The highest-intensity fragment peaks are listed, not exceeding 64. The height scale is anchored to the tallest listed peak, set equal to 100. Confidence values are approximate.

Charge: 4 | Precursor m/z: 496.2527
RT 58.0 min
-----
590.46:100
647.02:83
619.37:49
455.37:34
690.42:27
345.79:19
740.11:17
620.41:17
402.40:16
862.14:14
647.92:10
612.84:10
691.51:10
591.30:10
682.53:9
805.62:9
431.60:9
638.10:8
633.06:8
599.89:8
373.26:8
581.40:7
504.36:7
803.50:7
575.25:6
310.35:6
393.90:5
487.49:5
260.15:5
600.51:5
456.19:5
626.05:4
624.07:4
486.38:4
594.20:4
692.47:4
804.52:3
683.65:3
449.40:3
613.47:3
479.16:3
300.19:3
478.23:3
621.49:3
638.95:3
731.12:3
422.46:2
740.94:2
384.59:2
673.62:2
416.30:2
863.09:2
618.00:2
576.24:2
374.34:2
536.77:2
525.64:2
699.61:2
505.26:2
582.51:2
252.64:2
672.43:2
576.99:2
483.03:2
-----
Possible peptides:
  IAGDELEHQGELADMIIK - near certain, 99%
Mods: none; Elemental formula: C85H140N22O30S; Share of listed intensity explained: 66%; Bonds covered: 6 of 17; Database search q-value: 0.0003; Stretches of unproven order: I1-E11, I17-K18
Peak identities: 260.15 [y2] | 345.79 [y6++] | 373.26 [y3] | 374.34 [y3 isotope] | 402.40 [y7++] | 504.36 [y4] | 505.26 [y4 isotope] | 590.46 [b11++] | 619.37 [y5] | 620.41 [y5 isotope] | 638.10 [b12-H2O++] | 647.02 [b12++] | 682.53 [b13++] | 690.42 [y6] | 691.51 [y6 isotope] | 740.11 [b14++ or y13-H2O++] | 803.50 [y7] | 804.52 [y7 isotope] | 805.62 [b15++] | 862.14 [b16++ or y15-H2O++]

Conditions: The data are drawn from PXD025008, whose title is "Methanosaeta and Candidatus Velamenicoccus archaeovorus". Recorded for this sample: run type: fraction series; organism: Methanosaeta and Candidatus Velamenicoccus archaeovorus (enrichment culture); material: cells; medium: methanogenic medium with limonene as carbon source; fraction: gel slice 10. For digestion, trypsin was used. Instrument: LTQ Orbitrap Velos, CID. The fragment scans are low resolution (about ±0.5 m/z).